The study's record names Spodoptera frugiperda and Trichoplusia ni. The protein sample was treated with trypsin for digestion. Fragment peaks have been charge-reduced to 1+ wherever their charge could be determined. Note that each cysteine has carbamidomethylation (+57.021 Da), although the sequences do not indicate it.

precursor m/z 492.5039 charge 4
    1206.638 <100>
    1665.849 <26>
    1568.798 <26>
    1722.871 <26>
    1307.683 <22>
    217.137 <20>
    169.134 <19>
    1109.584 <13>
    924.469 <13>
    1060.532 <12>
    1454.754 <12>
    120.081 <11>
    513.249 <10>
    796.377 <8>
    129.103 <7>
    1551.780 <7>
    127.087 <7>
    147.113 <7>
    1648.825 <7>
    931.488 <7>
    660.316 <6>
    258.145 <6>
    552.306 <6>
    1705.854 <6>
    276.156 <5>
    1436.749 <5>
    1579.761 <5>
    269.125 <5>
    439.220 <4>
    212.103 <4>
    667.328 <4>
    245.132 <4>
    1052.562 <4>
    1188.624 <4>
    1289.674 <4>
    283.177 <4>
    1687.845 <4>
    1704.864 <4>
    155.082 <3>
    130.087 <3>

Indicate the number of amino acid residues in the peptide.
It has 17 residues.

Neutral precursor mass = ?
It is 1965.986 Da, since (m/z − 1.00728) × 4 gives that value.

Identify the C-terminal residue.
Residue: lysine (K).

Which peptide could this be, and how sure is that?
1. IMGPNFTPGKKEDLYEK | confident

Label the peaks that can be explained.
  147.113 y1+ +K
  276.156 y2+ +E
  439.220 y3+ +Y
  552.306 y4+ +L
  667.328 y5+ +D
  796.377 y6+ +E
  924.469 y7+ +K
  1052.562 y8+ +K
  1109.584 y9+ +G
  1206.638 y10+ +P
  1307.683 y11+ +T
  1454.754 y12+ +F
  1568.798 y13+ +N
  1665.849 y14+ +P
  1722.871 y15+ +G
  245.132 b2+ +IM
  513.249 b5+ +GPN
  660.316 b6+ +F
  129.103 y1-H2O+
  130.087 y1-NH3+
  258.145 y2-H2O+
  1188.624 y10-H2O+
  1289.674 y11-H2O+
  1436.749 y12-H2O+
  1551.780 y13-NH3+
  1648.825 y14-NH3+
  1704.864 y15-H2O+
  1705.854 y15-NH3+
  217.137 a2+
  127.087 int. GP-CO
  155.082 int. GP
  212.103 int. PN
  269.125 int. GPN
  283.177 int. PGK
  120.081 imm F